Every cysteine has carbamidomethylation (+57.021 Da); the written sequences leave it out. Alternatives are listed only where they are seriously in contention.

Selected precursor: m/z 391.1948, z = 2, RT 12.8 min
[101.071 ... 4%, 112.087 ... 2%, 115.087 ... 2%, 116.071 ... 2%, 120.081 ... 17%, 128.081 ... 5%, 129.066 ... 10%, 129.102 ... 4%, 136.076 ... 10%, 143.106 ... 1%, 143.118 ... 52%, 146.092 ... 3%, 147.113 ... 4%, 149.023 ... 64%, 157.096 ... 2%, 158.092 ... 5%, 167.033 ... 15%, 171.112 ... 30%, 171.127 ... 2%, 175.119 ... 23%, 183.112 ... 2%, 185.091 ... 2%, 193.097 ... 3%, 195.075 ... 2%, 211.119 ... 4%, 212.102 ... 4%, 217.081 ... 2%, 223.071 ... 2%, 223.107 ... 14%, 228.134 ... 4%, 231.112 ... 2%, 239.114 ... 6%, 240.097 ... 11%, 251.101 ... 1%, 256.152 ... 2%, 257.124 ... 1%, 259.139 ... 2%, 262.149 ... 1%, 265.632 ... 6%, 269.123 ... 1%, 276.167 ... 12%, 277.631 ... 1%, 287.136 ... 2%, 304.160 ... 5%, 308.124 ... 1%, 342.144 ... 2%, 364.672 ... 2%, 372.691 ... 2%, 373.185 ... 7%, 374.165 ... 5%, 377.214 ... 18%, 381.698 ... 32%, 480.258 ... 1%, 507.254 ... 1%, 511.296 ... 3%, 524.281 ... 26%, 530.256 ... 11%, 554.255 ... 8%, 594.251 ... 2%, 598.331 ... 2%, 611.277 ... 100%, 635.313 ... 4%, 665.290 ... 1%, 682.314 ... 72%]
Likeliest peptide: VAGYSER 0.98
Measured neutral mass: 780.375 Da
Residues whose order the peaks leave open: Y4-S5
Fragment assignments: 101.071 internal-AG-CO, 112.087 imm R-NH3, 129.066 internal-AG, 136.076 imm Y, 143.118 a2+, 158.092 y1-NH3+, 171.112 b2+, 175.119 y1+, 217.081 internal-SE, 223.107 internal-YS-CO, 228.134 b3+, 251.101 internal-YS, 277.631 y4++, 287.136 y2-NH3+, 304.160 y2+, 308.124 internal-GYS, 373.185 b4-H2O+, 374.165 y3-NH3+, 554.255 y4+, 594.251 y5-NH3+, 611.277 y5+, 665.290 y6-NH3+, 682.314 y6+

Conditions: The origin of the sample is Marchantia polymorpha. Conditions of this sample: run type: fraction series; material: thallus with rhizoids; pooled conditions: Tak-1, Tak-2, Mpfer-1, Mpmri-1; extract: strong cation exchange fractionation; fraction: SCX fraction 6. The proteins were cleaved with trypsin. Instrument and fragmentation method: Q Exactive Plus, HCD.